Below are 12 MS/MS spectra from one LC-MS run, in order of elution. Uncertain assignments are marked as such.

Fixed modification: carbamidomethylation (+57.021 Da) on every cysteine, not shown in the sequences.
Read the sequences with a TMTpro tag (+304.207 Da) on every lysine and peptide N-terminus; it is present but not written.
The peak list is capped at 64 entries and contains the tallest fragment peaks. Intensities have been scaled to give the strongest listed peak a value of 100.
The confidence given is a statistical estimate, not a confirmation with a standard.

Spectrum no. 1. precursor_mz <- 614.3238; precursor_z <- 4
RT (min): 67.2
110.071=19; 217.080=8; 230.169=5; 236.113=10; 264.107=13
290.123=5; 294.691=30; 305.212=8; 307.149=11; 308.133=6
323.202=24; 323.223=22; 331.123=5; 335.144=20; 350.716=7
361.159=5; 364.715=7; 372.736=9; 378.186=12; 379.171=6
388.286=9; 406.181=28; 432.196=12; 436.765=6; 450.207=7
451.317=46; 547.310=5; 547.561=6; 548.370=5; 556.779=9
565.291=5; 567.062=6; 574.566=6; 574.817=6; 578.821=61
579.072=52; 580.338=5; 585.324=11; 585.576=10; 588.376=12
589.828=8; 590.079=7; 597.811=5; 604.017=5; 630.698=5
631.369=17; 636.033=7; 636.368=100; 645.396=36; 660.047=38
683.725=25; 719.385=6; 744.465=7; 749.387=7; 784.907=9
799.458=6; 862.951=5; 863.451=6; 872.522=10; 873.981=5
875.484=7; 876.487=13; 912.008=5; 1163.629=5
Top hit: TS[Phospho]HAAPAATSGFVGAVGHK (0.35); T[Phospho]SHAAPAATSGFVGAVGHK (0.10); another sequence or form (0.55)
Peak labels (first sequence): 451.317 = y1+; 645.396 = y3+; 294.691 = y2++; 323.202 = y3++; 110.071 = immonium H; 588.376 = y2+; 872.522 = y6+; 372.736 = y4++; 305.212 = whole tag; 589.828 = precursor-H3PO4++++; 590.079 = precursor-H3PO4++++ iso1; 744.465 = y4+; 436.765 = y6++

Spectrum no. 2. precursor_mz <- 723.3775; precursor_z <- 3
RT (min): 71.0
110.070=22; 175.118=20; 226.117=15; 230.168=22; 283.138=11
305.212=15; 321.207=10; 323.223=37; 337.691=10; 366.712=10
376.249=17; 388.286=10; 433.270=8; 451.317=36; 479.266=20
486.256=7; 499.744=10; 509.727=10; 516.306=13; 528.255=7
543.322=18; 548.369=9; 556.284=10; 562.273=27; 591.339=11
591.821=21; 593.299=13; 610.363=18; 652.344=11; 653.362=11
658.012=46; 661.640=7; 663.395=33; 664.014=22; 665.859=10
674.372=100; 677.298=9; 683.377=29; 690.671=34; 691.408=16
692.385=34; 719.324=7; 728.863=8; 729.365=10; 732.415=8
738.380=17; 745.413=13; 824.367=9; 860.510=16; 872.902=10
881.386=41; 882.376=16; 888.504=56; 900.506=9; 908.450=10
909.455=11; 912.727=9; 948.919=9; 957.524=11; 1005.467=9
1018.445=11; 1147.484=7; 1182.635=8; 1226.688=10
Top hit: ASQTPVPQGPAS[Phospho]PDK (0.99)
Mods: phosphorylation on S12 | Chemical formula: C79[13C]14H153N20[15N]4O32P
Peak labels: 674.372 = b4-H2O+; 888.504 = b6+; 451.317 = y1+; 692.385 = b4+; 663.395 = y3+; 591.821 = y9-H3PO4++; 479.266 = y7-H3PO4++; 376.249 = b1+; 860.510 = a6+; 305.212 = whole tag; 226.117 = internal-GPA; 591.339 = b3+; 957.524 = y7-H3PO4+; 283.138 = internal-PQG; 366.712 = y4-H3PO4++; 499.744 = y6++; 900.506 = y6-H3PO4+; 732.415 = y4-H3PO4+; 1182.635 = y9-H3PO4+; 528.255 = y7++

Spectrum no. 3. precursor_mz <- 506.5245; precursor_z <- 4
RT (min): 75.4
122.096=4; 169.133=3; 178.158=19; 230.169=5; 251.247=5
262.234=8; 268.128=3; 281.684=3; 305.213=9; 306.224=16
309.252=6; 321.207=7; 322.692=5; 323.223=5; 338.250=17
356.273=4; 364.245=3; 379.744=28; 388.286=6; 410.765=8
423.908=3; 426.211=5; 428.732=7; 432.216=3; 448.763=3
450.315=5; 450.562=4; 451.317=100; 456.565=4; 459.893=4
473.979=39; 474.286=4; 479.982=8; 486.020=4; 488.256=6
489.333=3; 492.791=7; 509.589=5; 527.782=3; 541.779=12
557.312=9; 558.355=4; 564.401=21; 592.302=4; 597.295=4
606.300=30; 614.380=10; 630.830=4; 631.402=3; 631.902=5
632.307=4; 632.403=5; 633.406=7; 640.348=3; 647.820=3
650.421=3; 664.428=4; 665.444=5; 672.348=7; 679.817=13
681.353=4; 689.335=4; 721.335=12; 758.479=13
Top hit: TRIT[Phospho]PEEM[Oxidation]TLK (0.90); T[Phospho]RITPEEM[Oxidation]TLK (0.05)
Mods: phosphorylation on T4 and oxidation on M8 | Chemical formula: C72[13C]14H150N17[15N]4O29PS
Peak labels (first sequence): 451.317 = y1+; 606.300 = b7++; 379.744 = b4-H3PO4++; 564.401 = y2+; 758.479 = b4-H3PO4+; 679.817 = b8++; 541.779 = b6++; 721.335 = b9-H2O++; 557.312 = b7-H3PO4++; 305.213 = whole tag; 428.732 = b4++; 492.791 = b6-H3PO4++; 665.444 = y3+; 681.353 = b9-H3PO4++; 597.295 = b7-H2O++; 630.830 = b8-H3PO4++; 281.684 = b2++

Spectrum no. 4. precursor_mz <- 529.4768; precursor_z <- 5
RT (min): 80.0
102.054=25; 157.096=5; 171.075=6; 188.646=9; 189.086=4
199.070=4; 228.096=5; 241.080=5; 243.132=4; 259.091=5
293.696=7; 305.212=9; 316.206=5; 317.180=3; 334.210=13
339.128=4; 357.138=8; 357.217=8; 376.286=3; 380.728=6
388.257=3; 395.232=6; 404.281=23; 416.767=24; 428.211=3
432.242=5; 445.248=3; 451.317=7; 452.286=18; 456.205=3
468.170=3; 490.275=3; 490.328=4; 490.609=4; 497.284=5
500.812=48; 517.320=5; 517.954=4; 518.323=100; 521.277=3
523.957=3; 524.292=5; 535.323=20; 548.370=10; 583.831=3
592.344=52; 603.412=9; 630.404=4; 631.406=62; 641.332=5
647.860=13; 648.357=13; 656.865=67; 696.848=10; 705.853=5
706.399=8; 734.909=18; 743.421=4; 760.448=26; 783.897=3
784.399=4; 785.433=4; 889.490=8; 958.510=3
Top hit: VNLEESTGVENS[Phospho]PAGARPK (0.99)
Mods: phosphorylation on S12 | Chemical formula: C97[13C]14H186N27[15N]4O40P
Peak labels: 518.323 = b2+; 656.865 = y10-H3PO4++; 631.406 = b3+; 592.344 = y9-H3PO4++; 500.812 = y7++; 760.448 = b4+; 102.054 = immonium E; 416.767 = y5++; 404.281 = b1+; 535.323 = y8-H3PO4++; 734.909 = y12-H3PO4++; 452.286 = y6++; 334.210 = y7+++; 696.848 = y10-H2O++; 548.370 = y2+; 603.412 = a3+; 305.212 = whole tag; 889.490 = b5+; 706.399 = y11-H3PO4++; 451.317 = y1+; 171.075 = internal-ST-H2O; 641.332 = y9++; 259.091 = internal-EE; 157.096 = internal-GV; 241.080 = internal-EE-H2O; 705.853 = y10++; 784.399 = y12++ iso1; 189.086 = internal-ST; 243.132 = internal-LE; 785.433 = y13-H3PO4++; 743.421 = b4-NH3+; 490.328 = a2+; 958.510 = b6-H2O+; 783.897 = y12++; 376.286 = a1+; 388.257 = y4++

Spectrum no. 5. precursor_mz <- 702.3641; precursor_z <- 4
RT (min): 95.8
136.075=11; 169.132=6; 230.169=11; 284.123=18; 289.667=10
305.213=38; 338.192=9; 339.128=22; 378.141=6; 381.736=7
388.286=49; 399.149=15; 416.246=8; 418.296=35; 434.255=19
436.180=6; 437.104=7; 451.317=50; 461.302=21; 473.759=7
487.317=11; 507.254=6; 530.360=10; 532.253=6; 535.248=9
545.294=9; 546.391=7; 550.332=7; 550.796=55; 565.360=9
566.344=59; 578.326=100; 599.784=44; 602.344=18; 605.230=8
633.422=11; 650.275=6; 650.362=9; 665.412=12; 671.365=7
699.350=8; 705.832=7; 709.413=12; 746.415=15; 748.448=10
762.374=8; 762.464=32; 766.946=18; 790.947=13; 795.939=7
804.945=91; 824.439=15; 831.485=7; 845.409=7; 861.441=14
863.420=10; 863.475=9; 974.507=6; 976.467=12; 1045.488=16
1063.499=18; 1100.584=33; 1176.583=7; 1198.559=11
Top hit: LCPADDSIKPGDS[Phospho]PVDK (0.99)
Mods: phosphorylation on S13 | Chemical formula: C100[13C]21H200N23[15N]6O41PS
Peak labels: 578.326 = b2+; 804.945 = b9++; 566.344 = y2+; 550.796 = y8-H3PO4++; 451.317 = y1+; 599.784 = y8++; 305.213 = whole tag; 418.296 = b1+; 1100.584 = y8-H3PO4+; 762.464 = y4+; 1063.499 = b7+; 766.946 = y9-H3PO4++; 284.123 = internal-PAD; 1045.488 = b7-H2O+; 399.149 = internal-PADD; 746.415 = b4+; 861.441 = b5+; 976.467 = b6+; 665.412 = y3+; 633.422 = internal-SIK; 1198.559 = y8+; 530.360 = internal-KP; 748.448 = internal-DSIK; 863.475 = y10-H2O++; 416.246 = y5-H3PO4++; 381.736 = y4++; 1176.583 = b8+; 473.759 = y6-H3PO4++; 437.104 = internal-PGDS[Phospho]; 550.332 = a2+; 831.485 = y5-H3PO4+; 795.939 = b9-H2O++; 546.391 = internal-IK

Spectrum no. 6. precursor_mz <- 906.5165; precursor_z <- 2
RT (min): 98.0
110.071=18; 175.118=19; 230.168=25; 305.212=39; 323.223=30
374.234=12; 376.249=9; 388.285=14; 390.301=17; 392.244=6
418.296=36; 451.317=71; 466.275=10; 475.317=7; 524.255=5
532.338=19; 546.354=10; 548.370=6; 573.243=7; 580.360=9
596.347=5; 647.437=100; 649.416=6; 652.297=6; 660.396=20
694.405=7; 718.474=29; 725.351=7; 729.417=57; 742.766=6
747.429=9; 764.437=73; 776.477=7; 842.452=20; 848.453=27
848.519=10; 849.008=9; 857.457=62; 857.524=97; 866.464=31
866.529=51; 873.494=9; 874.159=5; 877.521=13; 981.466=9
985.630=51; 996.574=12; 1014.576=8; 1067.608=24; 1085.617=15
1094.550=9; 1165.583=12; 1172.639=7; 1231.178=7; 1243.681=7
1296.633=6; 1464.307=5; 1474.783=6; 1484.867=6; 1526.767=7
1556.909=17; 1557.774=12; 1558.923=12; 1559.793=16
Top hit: LNQS[Phospho]PGLAPVK (0.99)
Mods: phosphorylation on S4 | Chemical formula: C66[13C]14H137N16[15N]4O24P
Peak labels: 647.437 = y3+; 857.524 = precursor-H3PO4++; 451.317 = y1+; 729.417 = b4-H3PO4+; 985.630 = y7+; 305.212 = whole tag; 418.296 = b1+; 718.474 = y4+; 1067.608 = b8-H3PO4+; 660.396 = b3+; 532.338 = b2+; 390.301 = a1+; 996.574 = b7-H3PO4+; 1165.583 = b8+; 1094.550 = b7+; 981.466 = b6+

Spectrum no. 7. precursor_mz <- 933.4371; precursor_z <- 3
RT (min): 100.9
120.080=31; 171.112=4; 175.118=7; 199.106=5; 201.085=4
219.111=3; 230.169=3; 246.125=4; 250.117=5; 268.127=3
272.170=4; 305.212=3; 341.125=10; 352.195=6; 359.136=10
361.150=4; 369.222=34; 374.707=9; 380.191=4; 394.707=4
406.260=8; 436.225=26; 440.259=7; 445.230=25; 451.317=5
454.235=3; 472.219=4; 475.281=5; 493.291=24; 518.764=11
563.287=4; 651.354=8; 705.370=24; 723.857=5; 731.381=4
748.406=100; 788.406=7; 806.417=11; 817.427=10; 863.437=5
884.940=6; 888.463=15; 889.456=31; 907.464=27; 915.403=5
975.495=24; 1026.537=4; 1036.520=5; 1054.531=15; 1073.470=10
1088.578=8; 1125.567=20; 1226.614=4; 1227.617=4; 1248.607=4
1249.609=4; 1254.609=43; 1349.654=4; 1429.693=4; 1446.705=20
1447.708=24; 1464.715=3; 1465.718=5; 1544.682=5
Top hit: TSPDTTFAEPTCLSAS[Phospho]PPNAPPR (0.99)
Mods: phosphorylation on S16 | Chemical formula: C111[13C]7H186N29[15N]2O43PS
Peak labels: 748.406 = y7+; 1254.609 = b9+; 369.222 = y3+; 120.080 = immonium F; 889.456 = b6-H2O+; 907.464 = b6+; 493.291 = b2+; 975.495 = y10-H3PO4+; 705.370 = b4+; 1447.708 = y14-H3PO4+ iso1; 1125.567 = b8+; 1446.705 = y14-H3PO4+; 888.463 = y9-H3PO4+; 1054.531 = b7+; 806.417 = b5+; 1073.470 = y10+; 817.427 = y8-H3PO4+; 359.136 = internal-PTC; 341.125 = internal-PTC-H2O; 374.707 = y7++; 651.354 = y6+; 406.260 = b1+; 1088.578 = y11-H3PO4+; 440.259 = y4+; 175.118 = y1+; 788.406 = b5-H2O+; 352.195 = y3-NH3+; 1544.682 = y14+; 475.281 = b2-H2O+; 1036.520 = b7-H2O+; 723.857 = y14-H3PO4++; 199.106 = internal-PT; 915.403 = y8+; 472.219 = internal-PTCL; 1249.609 = y12-H3PO4+ iso1; 1026.537 = a7+; 201.085 = internal-AE; 1227.617 = a9+ iso1; 380.191 = internal-PPNA; 171.112 = internal-PT-CO; 731.381 = y7-NH3+; 272.170 = y2+; 1248.607 = y12-H3PO4+; 1349.654 = y13-H3PO4+; 1226.614 = a9+; 361.150 = internal-CLS; 219.111 = internal-FA; 305.212 = whole tag

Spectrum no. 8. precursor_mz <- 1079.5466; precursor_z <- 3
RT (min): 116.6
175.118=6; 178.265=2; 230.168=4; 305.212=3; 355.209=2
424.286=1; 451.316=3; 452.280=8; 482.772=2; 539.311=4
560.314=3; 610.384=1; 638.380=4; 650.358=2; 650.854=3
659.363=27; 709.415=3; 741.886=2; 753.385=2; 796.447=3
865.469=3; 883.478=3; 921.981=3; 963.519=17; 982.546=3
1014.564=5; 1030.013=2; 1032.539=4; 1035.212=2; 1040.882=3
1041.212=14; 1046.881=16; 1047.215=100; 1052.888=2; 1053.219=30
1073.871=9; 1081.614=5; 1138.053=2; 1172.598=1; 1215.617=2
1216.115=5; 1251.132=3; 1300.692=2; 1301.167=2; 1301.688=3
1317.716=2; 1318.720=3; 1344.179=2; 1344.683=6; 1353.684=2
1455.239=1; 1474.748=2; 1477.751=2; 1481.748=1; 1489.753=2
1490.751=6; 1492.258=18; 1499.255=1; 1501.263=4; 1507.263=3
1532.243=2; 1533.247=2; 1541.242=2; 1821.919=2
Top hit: FSVASSVVSENAAGQT[Phospho]PTRPISTNLYR (0.90); FSVASSVVS[Phospho]ENAAGQTPTRPISTNLYR (0.05)
Mods: phosphorylation on T16 | Chemical formula: C131[13C]7H224N37[15N]2O48P
Peak labels (first sequence): 659.363 = y11++; 963.519 = y8+; 1046.881 = precursor-H3PO4+++; 1073.871 = precursor-NH3+++; 452.280 = b1+; 1344.683 = b24-H3PO4++; 175.118 = y1+; 1216.115 = y23-H3PO4++ iso1; 1081.614 = b8+; 638.380 = b3+; 539.311 = b2+; 560.314 = y9++; 305.212 = whole tag; 709.415 = b4+; 982.546 = b7+; 1301.688 = y11-NH3+ iso1; 883.478 = b6+; 1251.132 = y24-H3PO4++; 796.447 = b5+; 1318.720 = y11+ iso1; 865.469 = b6-H2O+; 650.854 = y11-NH3++; 1344.179 = y26-H3PO4++; 1317.716 = y11+; 1821.919 = b16-H3PO4+; 1300.692 = y11-NH3+; 650.358 = y11-H2O++; 753.385 = y6+; 1215.617 = y23-H3PO4++; 355.209 = internal-PTR; 424.286 = a1+; 610.384 = a3+

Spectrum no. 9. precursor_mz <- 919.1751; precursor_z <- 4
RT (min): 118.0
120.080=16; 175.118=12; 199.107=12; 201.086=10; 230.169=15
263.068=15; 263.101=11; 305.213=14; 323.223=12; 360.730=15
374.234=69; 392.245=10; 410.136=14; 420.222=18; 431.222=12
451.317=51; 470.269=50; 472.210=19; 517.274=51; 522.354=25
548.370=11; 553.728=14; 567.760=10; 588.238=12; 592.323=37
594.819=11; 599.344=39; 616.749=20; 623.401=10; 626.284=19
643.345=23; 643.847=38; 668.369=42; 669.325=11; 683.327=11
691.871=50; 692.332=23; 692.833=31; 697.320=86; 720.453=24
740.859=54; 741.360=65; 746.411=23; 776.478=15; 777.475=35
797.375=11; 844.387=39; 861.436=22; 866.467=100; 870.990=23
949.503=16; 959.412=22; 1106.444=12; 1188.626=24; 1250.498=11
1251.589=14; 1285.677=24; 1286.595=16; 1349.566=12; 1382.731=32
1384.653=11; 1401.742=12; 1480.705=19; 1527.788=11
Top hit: S[Phospho]PGAFDM[Oxidation]SGVGGSLAESVGSPPPAAT[Phospho]PTPTPPTR (0.90)
Mods: phosphorylation on S1, oxidation on M7 and phosphorylation on T26 | Chemical formula: C146[13C]7H244N38[15N]2O58P2S
Peak labels: 866.467 = y8+; 697.320 = b4+; 741.360 = y14++ iso1; 740.859 = y14++; 470.269 = y4+; 691.871 = y14-H3PO4++; 668.369 = y6+; 599.344 = b4-H3PO4+; 844.387 = b5+; 1382.731 = y14-H3PO4+; 692.833 = y13++ iso1; 1285.677 = y13-H3PO4+; 1188.626 = y12-H3PO4+; 692.332 = y13++; 746.411 = b5-H3PO4+; 643.345 = y13-H3PO4++; 959.412 = b6+; 861.436 = b6-H3PO4+; 1480.705 = y14+; 626.284 = b3+; 472.210 = b1+; 120.080 = immonium F; 1286.595 = y12+; 949.503 = y9-H3PO4+; 263.068 = internal-DM[Oxidation]; 410.136 = internal-FDM[Oxidation]; 1251.589 = b10-H3PO4+; 305.213 = whole tag; 1106.444 = b7+; 1349.566 = b10+; 199.107 = internal-PT; 175.118 = y1+; 669.325 = a4+; 594.819 = y12-H3PO4++; 683.327 = y13-H2O++; 1250.498 = b9+; 263.101 = internal-FD; 201.086 = internal-AE

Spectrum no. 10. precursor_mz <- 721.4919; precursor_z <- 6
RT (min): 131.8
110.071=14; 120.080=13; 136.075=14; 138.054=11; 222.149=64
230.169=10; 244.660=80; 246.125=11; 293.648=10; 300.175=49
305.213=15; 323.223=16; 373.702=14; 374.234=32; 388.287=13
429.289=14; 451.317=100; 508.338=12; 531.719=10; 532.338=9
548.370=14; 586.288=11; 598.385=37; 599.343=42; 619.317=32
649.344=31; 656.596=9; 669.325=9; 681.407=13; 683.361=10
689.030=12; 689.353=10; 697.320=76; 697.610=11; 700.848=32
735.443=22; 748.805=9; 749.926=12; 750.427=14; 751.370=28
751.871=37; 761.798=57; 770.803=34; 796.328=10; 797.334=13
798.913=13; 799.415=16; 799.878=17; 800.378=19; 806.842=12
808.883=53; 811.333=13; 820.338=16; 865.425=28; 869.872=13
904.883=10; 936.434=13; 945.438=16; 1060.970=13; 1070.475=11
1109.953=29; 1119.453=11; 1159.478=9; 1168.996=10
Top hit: S[Phospho]PQPPVEEEDEHFDDTVVCLDTYNCDLHFK (0.90)
Mods: phosphorylation on S1 | Chemical formula: C173[13C]14H278N41[15N]4O66PS2
Peak labels: 451.317 = y1+; 697.320 = b3+; 808.883 = y10++; 599.343 = b3-H3PO4+; 598.385 = y2+; 751.871 = y9++ iso1; 700.848 = y8++; 619.317 = y7++; 1109.953 = b16-H2O++; 865.425 = y11++; 751.370 = y9++; 735.443 = y3+; 800.378 = y10-NH3++; 799.878 = y10-H2O++; 945.438 = y12++; 305.213 = whole tag; 136.075 = immonium Y; 110.071 = immonium H; 120.080 = immonium F; 936.434 = y12-H2O++; 1159.478 = b17-H2O++; 669.325 = a3+

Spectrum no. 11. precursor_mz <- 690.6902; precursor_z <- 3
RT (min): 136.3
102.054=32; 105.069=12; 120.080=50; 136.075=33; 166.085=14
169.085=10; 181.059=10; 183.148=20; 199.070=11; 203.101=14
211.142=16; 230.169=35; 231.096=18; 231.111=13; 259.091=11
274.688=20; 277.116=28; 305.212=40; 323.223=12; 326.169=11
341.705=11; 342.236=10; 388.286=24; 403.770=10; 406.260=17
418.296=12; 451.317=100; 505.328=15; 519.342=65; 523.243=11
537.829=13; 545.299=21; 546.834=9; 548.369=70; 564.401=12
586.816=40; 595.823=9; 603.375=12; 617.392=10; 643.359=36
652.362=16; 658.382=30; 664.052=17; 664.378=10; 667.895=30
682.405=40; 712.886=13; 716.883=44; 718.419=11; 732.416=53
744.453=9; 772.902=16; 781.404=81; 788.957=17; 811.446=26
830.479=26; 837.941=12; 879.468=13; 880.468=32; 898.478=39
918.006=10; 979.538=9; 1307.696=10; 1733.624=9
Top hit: KS[Phospho]GGATIEELTEF (0.95)
Mods: phosphorylation on S2 | Chemical formula: C76[13C]14H147N16[15N]4O32P
Peak labels: 781.404 = b9++; 732.416 = b9-H3PO4++; 120.080 = immonium F; 716.883 = b8++; 305.212 = whole tag; 586.816 = b6-H2O++; 643.359 = b7-H2O++; 102.054 = immonium E; 667.895 = b8-H3PO4++; 277.116 = y2-H2O+; 545.299 = b5++; 788.957 = b10-H3PO4++; 652.362 = b7++; 166.085 = y1+; 879.468 = b11-H2O++; 603.375 = b7-H3PO4++; 837.941 = b10++; 403.770 = b2-H3PO4++; 546.834 = b6-H3PO4++; 595.823 = b6++

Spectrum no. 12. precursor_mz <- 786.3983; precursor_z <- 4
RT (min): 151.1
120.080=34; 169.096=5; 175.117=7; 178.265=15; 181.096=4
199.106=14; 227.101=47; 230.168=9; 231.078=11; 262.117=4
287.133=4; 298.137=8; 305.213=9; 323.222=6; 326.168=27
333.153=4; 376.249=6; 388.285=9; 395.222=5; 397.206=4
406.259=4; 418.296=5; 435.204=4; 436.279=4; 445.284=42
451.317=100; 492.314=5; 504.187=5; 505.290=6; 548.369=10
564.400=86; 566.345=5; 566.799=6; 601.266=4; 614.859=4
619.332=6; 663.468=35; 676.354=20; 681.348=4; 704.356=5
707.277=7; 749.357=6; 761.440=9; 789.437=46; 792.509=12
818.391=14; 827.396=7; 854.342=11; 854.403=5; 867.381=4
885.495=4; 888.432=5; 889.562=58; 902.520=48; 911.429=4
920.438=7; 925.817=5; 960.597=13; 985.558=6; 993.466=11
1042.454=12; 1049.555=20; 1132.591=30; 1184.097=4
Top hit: AENGLLM[Oxidation]T[Phospho]PCYTANFVAPEVLK (0.95)
Mods: oxidation on M7 and phosphorylation on T8 | Chemical formula: C125[13C]14H223N28[15N]4O43PS2
Peak labels: 451.317 = y1+; 564.400 = y2+; 889.562 = y5+; 902.520 = b6+; 227.101 = internal-PE; 789.437 = b5+; 445.284 = y5++; 663.468 = y3+; 120.080 = immonium F; 1132.591 = b8-H3PO4+; 326.168 = internal-PEV; 676.354 = b4+; 1049.555 = b7+; 199.106 = internal-PE-CO; 960.597 = y6+; 792.509 = y4+; 761.440 = a5+; 305.213 = whole tag; 298.137 = internal-APE; 707.277 = internal-PCYTAN; 376.249 = b1+; 985.558 = b7-CH4SO+; 619.332 = b3+; 505.290 = b2+; 169.096 = internal-AP; 885.495 = b6-NH3+; 333.153 = internal-ANF; 397.206 = internal-VAPE; 287.133 = internal-TAN; 436.279 = y5-H2O++; 262.117 = internal-NF

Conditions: Digestion protease: trypsin. Ions fragmented via HCD.